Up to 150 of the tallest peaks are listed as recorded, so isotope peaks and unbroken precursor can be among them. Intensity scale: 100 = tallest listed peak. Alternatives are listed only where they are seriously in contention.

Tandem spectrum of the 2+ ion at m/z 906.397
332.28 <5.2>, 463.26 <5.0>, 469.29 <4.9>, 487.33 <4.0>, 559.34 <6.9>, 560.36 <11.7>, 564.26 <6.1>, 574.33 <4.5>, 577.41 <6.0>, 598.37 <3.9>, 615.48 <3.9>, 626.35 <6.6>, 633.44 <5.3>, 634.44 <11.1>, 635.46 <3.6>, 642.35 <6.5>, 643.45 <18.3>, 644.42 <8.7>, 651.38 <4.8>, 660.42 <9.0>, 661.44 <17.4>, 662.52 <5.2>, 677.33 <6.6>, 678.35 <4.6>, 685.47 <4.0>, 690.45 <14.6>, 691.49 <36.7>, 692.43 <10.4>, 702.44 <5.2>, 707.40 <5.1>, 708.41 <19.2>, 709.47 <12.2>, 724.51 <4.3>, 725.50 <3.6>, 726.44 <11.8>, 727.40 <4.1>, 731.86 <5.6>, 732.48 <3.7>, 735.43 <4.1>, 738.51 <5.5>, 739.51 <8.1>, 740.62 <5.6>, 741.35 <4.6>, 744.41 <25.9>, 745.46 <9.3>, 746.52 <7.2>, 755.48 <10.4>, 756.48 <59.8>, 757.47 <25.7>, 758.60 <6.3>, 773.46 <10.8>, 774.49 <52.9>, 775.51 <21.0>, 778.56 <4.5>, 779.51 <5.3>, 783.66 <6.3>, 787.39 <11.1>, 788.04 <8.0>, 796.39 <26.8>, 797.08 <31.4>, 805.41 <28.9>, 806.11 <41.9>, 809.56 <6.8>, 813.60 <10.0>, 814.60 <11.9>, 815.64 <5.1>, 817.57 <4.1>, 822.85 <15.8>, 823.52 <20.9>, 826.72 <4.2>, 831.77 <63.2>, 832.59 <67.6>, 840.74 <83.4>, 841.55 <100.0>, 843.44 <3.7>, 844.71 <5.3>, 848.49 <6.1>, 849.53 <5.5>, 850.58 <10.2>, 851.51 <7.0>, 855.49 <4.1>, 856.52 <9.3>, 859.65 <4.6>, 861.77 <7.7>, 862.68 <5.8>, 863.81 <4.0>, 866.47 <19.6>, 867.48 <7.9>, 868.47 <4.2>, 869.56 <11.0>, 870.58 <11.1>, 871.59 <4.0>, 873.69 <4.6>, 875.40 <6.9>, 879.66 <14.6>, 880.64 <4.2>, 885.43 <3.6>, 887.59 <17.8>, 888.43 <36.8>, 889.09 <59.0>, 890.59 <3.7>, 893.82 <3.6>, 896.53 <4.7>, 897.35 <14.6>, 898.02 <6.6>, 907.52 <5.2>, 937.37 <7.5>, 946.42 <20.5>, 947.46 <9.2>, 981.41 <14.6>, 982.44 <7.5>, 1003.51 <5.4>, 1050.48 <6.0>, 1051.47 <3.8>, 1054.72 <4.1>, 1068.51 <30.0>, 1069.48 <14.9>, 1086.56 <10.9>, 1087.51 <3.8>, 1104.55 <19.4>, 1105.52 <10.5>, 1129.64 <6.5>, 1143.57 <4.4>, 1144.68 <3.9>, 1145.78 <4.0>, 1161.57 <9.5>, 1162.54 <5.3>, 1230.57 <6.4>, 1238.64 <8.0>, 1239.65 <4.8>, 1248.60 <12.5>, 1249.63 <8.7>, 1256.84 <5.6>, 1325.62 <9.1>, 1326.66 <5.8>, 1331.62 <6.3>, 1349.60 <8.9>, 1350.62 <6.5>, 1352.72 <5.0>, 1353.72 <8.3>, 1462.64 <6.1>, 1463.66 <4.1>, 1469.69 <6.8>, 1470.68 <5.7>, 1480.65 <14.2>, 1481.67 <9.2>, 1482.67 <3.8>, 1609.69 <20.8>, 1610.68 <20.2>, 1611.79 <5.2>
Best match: N[Deamidated]GGLGSSGLSN[Deamidated]GTGSTMEAL
Reliability: probable, 90%
Monoisotopic mass: 1810.7891 Da; Observed mass: 1810.779 Da
Annotation: y3 at 332.28 | y4 at 463.26 | b6-H2O at 469.29 | b6 at 487.33 | y5 at 564.26 | b7 at 574.33 | y6-H2O at 633.44 | y6 at 651.38 | y7-H2O at 690.45 | y7 at 708.41 | b9-H2O at 726.44 | b9 at 744.41 | b9 isotope at 745.46 | y8 at 809.56 | y9-H2O at 848.49 | y9 at 866.47 | y9 isotope at 867.48 | prec-H2O++ at 897.35 | b11 at 946.42 | b11 isotope at 947.46 | y10 at 981.41 | y10 isotope at 982.44 | b12 at 1003.51 | y11-H2O at 1050.48 | y11 at 1068.51 | y11 isotope at 1069.48 | b13-H2O at 1086.56 | b13 at 1104.55 | b13 isotope at 1105.52 | b14-H2O at 1143.57 | b14 at 1161.57 | b14 isotope at 1162.54 | b15-H2O at 1230.57 | y13 at 1238.64 | y13 isotope at 1239.65 | b15 at 1248.60 | b15 isotope at 1249.63 | y14 at 1325.62 | y14 isotope at 1326.66 | b16-H2O at 1331.62 | b16 at 1349.60 | b16 isotope at 1350.62 | b17-H2O at 1462.64 | y16 at 1469.69 | y16 isotope at 1470.68 | b17 at 1480.65 | b17 isotope at 1481.67 | b18 at 1609.69 | b18 isotope at 1610.68

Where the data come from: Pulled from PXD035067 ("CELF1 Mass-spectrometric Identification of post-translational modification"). The specimen is from Homo sapiens. The sample: strain: MCF-10A; material: cells, GFP-CELF1 immunoprecipitate gel band; genotype: overexpression of GFP-tagged wild-type CELF1; extract: chymotrypsin digest. The digestion used chymotrypsin. Fragmentation was carried out by CID, with Orbitrap Fusion Lumos as the instrument. The fragment scans are low resolution (about ±0.5 m/z).